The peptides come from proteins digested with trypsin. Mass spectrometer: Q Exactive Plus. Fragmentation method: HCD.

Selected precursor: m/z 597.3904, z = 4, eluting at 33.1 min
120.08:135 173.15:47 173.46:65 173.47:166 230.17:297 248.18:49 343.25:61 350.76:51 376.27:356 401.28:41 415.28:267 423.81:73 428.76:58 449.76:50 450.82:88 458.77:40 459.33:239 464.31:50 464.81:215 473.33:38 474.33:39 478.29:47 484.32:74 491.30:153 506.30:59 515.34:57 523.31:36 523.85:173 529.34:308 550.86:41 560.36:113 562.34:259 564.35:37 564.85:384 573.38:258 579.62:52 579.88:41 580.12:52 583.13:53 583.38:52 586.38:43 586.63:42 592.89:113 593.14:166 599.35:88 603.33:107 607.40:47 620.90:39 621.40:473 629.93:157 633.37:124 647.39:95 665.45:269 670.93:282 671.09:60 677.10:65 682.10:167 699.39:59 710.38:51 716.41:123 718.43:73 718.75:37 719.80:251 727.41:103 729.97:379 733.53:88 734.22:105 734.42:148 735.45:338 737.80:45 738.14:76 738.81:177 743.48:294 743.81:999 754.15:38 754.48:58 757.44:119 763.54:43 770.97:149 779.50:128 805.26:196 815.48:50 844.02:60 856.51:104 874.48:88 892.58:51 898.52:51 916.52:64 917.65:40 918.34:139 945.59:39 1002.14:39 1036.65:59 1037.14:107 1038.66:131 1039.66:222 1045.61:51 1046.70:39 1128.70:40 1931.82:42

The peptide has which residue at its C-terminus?
Lysine, written K.

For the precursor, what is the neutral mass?
Evaluating 4 × (m/z − 1.00728) gives 2385.532 Da.

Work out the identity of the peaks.
230.17 = cleaved tag; 343.25 = b1; 350.76 = b2++; 376.27 = y1; 415.28 = b3++; 423.81 = y3++; 450.82 = y4-NH3++; 459.33 = y4++; 464.81 = b4++; 515.34 = y5-NH3++; 523.85 = y5++; 529.34 = b5++; 564.85 = b6++; 573.38 = y6++; 586.38 = internal-K(tmt)EV; 592.89 = precursor-H2O++++; 593.14 = precursor-NH3++++; 621.40 = b7++; 629.93 = y7++; 665.45 = y8++; 670.93 = b8++; 671.09 = b12+++; 682.10 = y12+++; 729.97 = y9++; 733.53 = y2; 735.45 = b9++; 770.97 = b10++; 779.50 = y10++; 844.02 = y11++; 917.65 = y4; 1039.66 = b5-H2O; 1046.70 = y5; 1128.70 = b6

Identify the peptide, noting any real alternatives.
(tmt)-IK(tmt)EVEALVEAIK(tmt)K(tmt)
How sure: near certain, 99%

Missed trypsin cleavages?
2 (after K2 and K12).

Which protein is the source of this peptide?
Oxidoreductase-like protein (CTHT_0032850, G0S5G2, Chaetomium thermophilum), residues 389 to 401.

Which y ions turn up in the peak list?
y1, y2, y3, y4, y5, y6, y7, y8, y9, y10, y11 and y12.

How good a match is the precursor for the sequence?
Expected m/z 597.3918; deviation -2.4 ppm.